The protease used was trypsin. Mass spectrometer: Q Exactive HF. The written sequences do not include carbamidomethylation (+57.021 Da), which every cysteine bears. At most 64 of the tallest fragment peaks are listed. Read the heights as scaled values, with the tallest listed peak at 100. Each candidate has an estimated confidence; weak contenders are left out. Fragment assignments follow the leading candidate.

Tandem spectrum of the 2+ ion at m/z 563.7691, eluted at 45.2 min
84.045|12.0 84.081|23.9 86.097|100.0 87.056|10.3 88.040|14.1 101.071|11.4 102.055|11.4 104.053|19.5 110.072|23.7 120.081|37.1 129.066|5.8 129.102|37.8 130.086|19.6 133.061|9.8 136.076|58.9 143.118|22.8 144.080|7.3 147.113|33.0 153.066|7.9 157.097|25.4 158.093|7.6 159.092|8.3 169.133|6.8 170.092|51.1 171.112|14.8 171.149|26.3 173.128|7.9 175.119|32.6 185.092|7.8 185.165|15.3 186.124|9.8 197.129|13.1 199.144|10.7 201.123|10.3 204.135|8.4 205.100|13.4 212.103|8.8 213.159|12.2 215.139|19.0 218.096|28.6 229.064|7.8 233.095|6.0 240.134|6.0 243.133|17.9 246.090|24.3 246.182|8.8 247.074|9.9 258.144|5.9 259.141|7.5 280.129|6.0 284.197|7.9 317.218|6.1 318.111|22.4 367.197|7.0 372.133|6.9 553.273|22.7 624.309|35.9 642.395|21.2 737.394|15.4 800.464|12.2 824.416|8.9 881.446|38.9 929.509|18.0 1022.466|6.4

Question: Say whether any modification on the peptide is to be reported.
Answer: No, none.

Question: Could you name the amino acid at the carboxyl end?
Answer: Arginine (R)

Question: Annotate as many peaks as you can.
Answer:
imm. L/I: 86.097
a1: 87.056
imm. M: 104.053
imm. Y: 136.076
y1-17: 158.093
y1: 175.119
a2: 218.096
b2-17: 229.064
int(GSI-18): 240.134
b2: 246.090
int(GSI): 258.144
y2-17: 259.141
b4-18: 372.133
y5: 553.273
y6: 624.309
y7: 737.394
y9: 881.446

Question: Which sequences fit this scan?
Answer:
1) NMGSIAGGYTR: 99%

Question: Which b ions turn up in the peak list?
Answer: b2.

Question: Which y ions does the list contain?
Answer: y1, y5, y6, y7 and y9.

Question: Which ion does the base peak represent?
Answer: The signal at m/z 86.097 corresponds to imm. L/I, namely the immonium ion of leucine or isoleucine.